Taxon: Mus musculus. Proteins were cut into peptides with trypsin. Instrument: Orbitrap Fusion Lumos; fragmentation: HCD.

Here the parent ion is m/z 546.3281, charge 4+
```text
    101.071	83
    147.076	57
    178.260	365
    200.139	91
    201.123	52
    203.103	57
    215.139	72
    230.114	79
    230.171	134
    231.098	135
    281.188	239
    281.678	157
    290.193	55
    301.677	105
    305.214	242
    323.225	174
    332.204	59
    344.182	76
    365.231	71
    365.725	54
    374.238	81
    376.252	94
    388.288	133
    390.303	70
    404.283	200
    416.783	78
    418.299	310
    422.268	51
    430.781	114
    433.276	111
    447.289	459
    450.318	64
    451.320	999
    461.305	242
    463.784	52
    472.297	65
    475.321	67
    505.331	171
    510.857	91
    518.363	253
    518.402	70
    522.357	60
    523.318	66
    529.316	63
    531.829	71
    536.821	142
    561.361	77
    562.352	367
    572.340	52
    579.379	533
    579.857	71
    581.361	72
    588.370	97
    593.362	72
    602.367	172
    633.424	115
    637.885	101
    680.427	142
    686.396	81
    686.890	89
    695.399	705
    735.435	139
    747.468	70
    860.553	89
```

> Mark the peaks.
ion	m/z
imm Q	101.071
b2	201.123
int(TE-CO)	203.103
int(IT)	215.139
int(TQ)	230.114
int(TE)	231.098
y2-NH3^2	281.678
y2^2	290.193
intact tag	305.214
y3-NH3^2	332.204
int(ITE)	344.182
b4-H2O^2	365.231
b4-NH3^2	365.725
b4^2	374.238
b5-NH3^2	422.268
b5^2	430.781
y1	451.320
b6-H2O^2	472.297
b7-H2O^2	536.821
y2-NH3	562.352
y2	579.379
b8-H2O^2	593.362
b8^2	602.367
b3	633.424
b9^2	637.885
y3	680.427
b10-H2O^2	686.396
b10-NH3^2	686.890
b10^2	695.399
b4	747.468
b5	860.553

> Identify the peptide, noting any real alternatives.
{"VTK[TMTpro]NITEIADLTQK[TMTpro]": "very high"}